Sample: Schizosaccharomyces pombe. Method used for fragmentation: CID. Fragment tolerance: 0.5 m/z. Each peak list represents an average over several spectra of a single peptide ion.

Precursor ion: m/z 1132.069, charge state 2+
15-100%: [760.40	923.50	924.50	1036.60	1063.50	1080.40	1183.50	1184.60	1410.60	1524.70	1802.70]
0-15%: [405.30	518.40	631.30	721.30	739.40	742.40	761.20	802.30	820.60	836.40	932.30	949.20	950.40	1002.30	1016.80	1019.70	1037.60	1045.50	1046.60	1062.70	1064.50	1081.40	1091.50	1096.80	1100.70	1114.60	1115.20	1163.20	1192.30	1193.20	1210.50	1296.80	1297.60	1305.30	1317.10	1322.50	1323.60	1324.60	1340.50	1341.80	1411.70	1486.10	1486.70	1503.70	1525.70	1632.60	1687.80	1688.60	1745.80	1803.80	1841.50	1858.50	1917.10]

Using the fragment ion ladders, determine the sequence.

Precursor neutral mass is 2262.123 Da (m/z 1132.069, charge state 2+).

The y ladder begins at 19.018 (water plus a proton) and is read from the C-terminus:
y? 405.30: +386.28 = residues left unassigned
y? 518.40: +113.10 = L/I
y? 631.30: +112.90 = L/I
y? 760.40: +129.10 = E
y? 923.50: +163.10 = Y
y? 1036.60: +113.10 = L/I
y? 1183.50: +146.90 = F
y? 1296.80: +113.30 = L/I
y? 1410.60: +113.80 = N
y? 1524.70: +114.10 = N
y? 1687.80: +163.10 = Y
y? 1802.70: +114.90 = D
End of the y ladder to MH+: 460.43 = residues left unassigned

Reading the b ions from the N-terminus, with a proton (1.007) as the start:
b? 739.40: +738.39 = residues left unassigned
b? 1080.40: +341.00 = residues left unassigned
b? 1340.50: +260.10 = a gap, perhaps E + M, or F + L/I, or L/I + M(+15.99), or P + Y
b? 1503.70: +163.20 = Y
b? 1632.60: +128.90 = E
b? 1745.80: +113.20 = L/I

The steps fix (460.43 Da)DYNNLFLYELL(386.28 Da), where a mass stands for residues that they leave open. L stands for leucine or isoleucine, which have the same mass.

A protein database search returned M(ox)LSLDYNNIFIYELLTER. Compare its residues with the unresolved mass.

M(ox)LSL accounts for the 460.43 gap (calc. 460.236).
TER accounts for the 386.28 gap (calc. 386.191).
Calculated mass 2262.124 Da; observed 2262.123 Da.

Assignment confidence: 99%
Fragment ions:
y_3 +TER: 405.30
y_4 +L: 518.40
y_5 +L: 631.30
y_6 +E: 760.40
y_7 +Y: 923.50
y_8 +I: 1036.60
y_9 +F: 1183.50
y_10 +I: 1296.80
y_11 +N: 1410.60
y_12 +N: 1524.70
y_13 +Y: 1687.80
y_14 +D: 1802.70
y_16^2 +SL: 1002.30
b_6: 739.40
b_9 +NNI: 1080.40
b_11 +FI: 1340.50
b_12 +Y: 1503.70
b_13 +E: 1632.60
b_14 +L: 1745.80
y_6-H2O: 742.40
b_6-H2O: 721.30
b_7-NH3: 836.40
b_8-H2O: 949.20
b_9-NH3: 1063.50
b_10-NH3: 1210.50
b_11-H2O: 1322.50
b_11-NH3: 1323.60
b_12-NH3: 1486.70
y_7+i: 924.50
y_8+i: 1037.60
b_9-NH3+i: 1064.50
b_9+i: 1081.40
y_9+i: 1184.60
b_11-NH3+i: 1324.60
y_11+i: 1411.70
y_12+i: 1525.70
y_14+i: 1803.80